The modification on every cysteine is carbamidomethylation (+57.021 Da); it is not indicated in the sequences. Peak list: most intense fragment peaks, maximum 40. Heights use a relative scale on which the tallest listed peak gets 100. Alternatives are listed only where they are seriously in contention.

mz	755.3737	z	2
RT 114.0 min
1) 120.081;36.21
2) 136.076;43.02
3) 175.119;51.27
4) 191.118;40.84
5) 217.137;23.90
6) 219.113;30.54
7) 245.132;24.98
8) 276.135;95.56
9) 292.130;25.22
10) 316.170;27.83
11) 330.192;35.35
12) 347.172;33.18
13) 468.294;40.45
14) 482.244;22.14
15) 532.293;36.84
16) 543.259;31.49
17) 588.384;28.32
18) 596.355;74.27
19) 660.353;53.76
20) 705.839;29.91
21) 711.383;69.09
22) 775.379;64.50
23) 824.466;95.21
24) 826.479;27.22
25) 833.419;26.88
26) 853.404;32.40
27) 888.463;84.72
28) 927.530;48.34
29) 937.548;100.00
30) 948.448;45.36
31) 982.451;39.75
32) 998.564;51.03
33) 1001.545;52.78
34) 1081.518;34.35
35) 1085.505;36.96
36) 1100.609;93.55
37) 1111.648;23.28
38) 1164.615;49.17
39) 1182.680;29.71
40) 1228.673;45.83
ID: VPDIHDVALMEDR 90%
Modified residues: none
Mass error: +2.3 ppm
Protein match: Malate synthase G (glcB, P9WK17)
Annotated peaks:
y(1): 175.119
y(8): 948.448
y(9): 1085.505
y(9)^2: 543.259
y(12)^2: 705.839
y(7): 833.419
Apparently also in the isolation window: AFGAYLIDQPLM(+15.99)R [z=2] - b(2) 219.113, b(3) 276.135, b(4) 347.172, y(4) 532.293, y(5) 660.353, y(6) 775.379, y(7) 888.463, y(8) 1001.545, y(9) 1164.615

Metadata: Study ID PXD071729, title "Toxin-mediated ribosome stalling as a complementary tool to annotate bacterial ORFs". Species sampled: Mycobacterium tuberculosis H37Rv. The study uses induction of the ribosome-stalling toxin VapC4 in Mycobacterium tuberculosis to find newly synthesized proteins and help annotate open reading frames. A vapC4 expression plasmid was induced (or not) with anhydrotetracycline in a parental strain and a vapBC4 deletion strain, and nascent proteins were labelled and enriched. Enzymatic digestion was performed using trypsin. The instrument was Orbitrap Eclipse.